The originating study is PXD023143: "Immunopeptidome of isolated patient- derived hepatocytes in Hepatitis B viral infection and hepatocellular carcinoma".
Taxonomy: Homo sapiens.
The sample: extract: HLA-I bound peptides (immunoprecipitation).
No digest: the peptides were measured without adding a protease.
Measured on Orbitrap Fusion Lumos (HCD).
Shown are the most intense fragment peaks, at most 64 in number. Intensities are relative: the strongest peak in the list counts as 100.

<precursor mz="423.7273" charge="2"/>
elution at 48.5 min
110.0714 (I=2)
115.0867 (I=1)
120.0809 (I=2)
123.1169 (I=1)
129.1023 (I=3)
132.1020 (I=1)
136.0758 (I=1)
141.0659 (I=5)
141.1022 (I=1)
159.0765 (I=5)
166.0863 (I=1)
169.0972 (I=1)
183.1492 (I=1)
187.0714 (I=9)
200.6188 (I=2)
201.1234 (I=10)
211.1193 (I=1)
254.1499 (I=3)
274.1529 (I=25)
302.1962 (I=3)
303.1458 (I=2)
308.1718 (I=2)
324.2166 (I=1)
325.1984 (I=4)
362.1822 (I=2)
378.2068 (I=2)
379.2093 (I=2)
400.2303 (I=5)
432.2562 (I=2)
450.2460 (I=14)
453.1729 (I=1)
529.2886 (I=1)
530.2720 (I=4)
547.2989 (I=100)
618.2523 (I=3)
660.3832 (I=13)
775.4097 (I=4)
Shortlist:
1. ADLPARGF	almost certain
Modified residues: none
Formula: C38H59N11O11
Intensity explained: 78%
Backbone bonds with an ion: 6 of 7
Protein match: Signal peptide peptidase-like 2B (SPPL2B, Q8TCT7)
Peak annotations: F immonium at 120.0809, internal-PA-CO at 141.1022, a(2) at 159.0765, y(1) at 166.0863, internal-PA at 169.0972, b(2) at 187.0714, y(5)++ at 274.1529, internal-PAR at 325.1984, y(3)-NH3 at 362.1822, y(3) at 379.2093, y(4) at 450.2460, y(5)-NH3 at 530.2720, y(5) at 547.2989, y(6) at 660.3832, y(7) at 775.4097